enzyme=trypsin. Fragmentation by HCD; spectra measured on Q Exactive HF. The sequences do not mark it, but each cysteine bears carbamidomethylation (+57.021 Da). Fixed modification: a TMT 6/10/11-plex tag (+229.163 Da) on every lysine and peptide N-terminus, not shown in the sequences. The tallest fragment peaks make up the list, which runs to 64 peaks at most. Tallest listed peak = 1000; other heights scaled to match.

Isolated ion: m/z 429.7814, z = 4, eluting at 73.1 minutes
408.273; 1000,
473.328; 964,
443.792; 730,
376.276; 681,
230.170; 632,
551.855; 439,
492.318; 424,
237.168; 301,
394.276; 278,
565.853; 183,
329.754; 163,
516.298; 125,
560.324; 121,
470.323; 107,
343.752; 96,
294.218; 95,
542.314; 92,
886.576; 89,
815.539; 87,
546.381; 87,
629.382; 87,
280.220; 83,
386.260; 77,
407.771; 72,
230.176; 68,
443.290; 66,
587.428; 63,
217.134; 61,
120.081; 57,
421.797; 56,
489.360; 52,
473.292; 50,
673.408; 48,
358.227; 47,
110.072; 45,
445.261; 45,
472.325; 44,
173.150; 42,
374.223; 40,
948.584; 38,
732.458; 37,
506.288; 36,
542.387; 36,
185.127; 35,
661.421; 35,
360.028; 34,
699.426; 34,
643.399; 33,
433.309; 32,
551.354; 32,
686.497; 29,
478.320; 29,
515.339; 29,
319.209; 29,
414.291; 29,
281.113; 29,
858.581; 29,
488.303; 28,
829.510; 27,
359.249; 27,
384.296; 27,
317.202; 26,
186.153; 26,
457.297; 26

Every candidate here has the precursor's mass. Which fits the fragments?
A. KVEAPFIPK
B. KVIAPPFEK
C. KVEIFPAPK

(A)
Matching b and y ions: 13 for A, 5 for B and 9 for C.

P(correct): 0.99
Fragment matches:
| m/z | ion |
|---|---|
| 120.081 | imm F |
| 230.170 | cleaved tag |
| 237.168 | y2++ |
| 294.218 | b1++ |
| 343.752 | b2++ |
| 359.249 | y1-NH3+ |
| 376.276 | y1+ |
| 408.273 | b3++ |
| 443.792 | b4++ |
| 473.328 | y2+ |
| 492.318 | b5++ |
| 565.853 | b6++ |
| 587.428 | b1+ |
| 686.497 | b2+ |
| 815.539 | b3+ |
| 858.581 | a4+ |
| 886.576 | b4+ |